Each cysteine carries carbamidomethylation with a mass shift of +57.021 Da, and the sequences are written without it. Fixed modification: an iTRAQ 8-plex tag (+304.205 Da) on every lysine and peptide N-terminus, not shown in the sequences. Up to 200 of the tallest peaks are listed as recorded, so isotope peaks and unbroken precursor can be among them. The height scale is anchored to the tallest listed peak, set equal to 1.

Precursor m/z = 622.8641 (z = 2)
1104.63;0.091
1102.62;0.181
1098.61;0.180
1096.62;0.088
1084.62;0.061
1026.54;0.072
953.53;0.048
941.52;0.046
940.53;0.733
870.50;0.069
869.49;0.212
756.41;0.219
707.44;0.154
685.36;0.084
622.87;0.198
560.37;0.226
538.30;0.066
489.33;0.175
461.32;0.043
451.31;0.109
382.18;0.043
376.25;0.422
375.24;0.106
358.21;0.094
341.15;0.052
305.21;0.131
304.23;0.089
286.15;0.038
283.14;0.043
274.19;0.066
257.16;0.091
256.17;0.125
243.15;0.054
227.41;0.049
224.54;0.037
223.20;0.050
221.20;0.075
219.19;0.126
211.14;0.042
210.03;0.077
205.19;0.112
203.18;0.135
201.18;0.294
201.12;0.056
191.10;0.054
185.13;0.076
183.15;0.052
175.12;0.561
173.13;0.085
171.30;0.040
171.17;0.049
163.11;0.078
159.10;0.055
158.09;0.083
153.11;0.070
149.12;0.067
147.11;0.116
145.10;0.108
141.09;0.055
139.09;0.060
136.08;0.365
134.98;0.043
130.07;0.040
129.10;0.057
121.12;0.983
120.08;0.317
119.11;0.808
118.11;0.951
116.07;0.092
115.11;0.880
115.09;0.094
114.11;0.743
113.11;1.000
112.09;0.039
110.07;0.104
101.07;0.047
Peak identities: 113.11 = tag reporter; 121.12 = tag reporter; 118.11 = tag reporter; 115.11 = tag reporter; 119.11 = tag reporter; 114.11 = tag reporter; 175.12 = y1; 376.25 = b1; 136.08 = Y immonium; 560.37 = b3; 756.41 = y6; 869.49 = y7; 622.87 = precursor²⁺; 489.33 = b2; 707.44 = b4; 375.24 = y3; 358.21 = y3-NH3; 257.16 = y2-NH3; 685.36 = y5; 158.09 = y1-NH3; 538.30 = y4; 274.19 = y2; 953.53 = b6-H2O; 382.18 = internal AFY; 112.09 = R-NH3 immonium
Peptide: ALAFYTVR (99%)
Modifications: only the fixed ones
Monoisotopic mass: 1243.7232 Da
Precursor error: -7.6 ppm
Share of listed intensity explained: 63%
Bonds covered: 7 of 7
Measured neutral mass: 1243.714 Da
Residues the ladder does not order: none

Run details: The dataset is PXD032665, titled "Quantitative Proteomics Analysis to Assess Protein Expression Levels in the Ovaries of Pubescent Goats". Species sampled: Capra hircus. The sample: strain: Anhui white goat; material: ovary; itraq mix: prepubertal and pubertal ovaries. The protease here was trypsin. Instrument of acquisition: Q Exactive HF.